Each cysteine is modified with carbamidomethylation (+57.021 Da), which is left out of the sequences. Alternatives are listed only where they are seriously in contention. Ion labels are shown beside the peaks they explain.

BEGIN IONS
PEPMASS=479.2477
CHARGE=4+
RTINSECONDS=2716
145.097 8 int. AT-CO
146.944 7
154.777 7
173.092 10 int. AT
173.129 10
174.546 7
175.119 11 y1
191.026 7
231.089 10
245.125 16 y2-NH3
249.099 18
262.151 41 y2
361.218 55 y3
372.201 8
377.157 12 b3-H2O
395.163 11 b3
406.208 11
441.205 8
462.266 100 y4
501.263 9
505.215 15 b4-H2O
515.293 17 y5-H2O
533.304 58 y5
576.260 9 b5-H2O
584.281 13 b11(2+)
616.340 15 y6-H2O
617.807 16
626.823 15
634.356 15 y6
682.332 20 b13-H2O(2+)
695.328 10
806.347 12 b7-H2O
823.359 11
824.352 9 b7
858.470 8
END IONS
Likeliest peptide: EQHQATEKASGLTATVSR
Match confidence: firm
Next best: -
Modifications: none
Error: +0.7 ppm
Intensity explained: 73%
Observed mass: 1912.962 Da
Order not shown by the fragments: E1-H3, Q4-E7, K8-G11

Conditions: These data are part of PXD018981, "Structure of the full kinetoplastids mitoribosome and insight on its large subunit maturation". The study's record names Leishmania tarentolae and Trypanosoma cruzi cruzi. The protease used was trypsin. Acquisition was done on Q Exactive.